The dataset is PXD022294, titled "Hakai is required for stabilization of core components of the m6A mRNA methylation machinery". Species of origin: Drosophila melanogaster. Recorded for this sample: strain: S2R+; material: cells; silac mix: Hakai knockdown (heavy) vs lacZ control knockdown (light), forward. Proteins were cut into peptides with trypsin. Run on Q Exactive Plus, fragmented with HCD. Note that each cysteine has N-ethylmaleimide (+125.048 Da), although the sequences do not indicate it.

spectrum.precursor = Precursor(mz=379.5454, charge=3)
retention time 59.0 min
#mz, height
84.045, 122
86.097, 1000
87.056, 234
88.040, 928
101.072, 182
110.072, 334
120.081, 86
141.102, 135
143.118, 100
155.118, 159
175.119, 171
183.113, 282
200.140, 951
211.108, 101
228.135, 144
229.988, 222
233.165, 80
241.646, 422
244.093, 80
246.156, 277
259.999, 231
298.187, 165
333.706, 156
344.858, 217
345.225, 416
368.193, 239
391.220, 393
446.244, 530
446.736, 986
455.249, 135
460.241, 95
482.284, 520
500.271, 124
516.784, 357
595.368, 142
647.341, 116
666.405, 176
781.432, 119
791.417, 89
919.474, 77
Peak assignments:
| m/z | ion |
|---|---|
| 84.045 | immonium Q-NH3 |
| 86.097 | immonium L/I |
| 87.056 | a1 |
| 88.040 | immonium D |
| 101.072 | immonium Q |
| 110.072 | immonium H |
| 175.119 | y1 |
| 200.140 | a2 |
| 211.108 | b2-NH3 |
| 228.135 | b2 |
| 241.646 | y4++ |
| 244.093 | internal QD |
| 246.156 | y2 |
| 298.187 | y5++ |
| 333.706 | y6++ |
| 345.225 | y3 |
| 391.220 | y7++ |
| 446.736 | y8-NH3++ |
| 455.249 | y8++ |
| 482.284 | y4 |
| 595.368 | y5 |
| 666.405 | y6 |
| 781.432 | y7 |
ID: NLQDALHVAR (prob. 99%)
Theoretical neutral mass: 1135.6098 Da
Precursor mass error: +4.0 ppm
Explained intensity: 72%
Bonds covered: 8 of 9
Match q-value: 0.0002
Protein: T-complex protein 1 subunit gamma (CCT3, P48605)
Protein positions: 392-401
Stretches of unproven order: N1-L2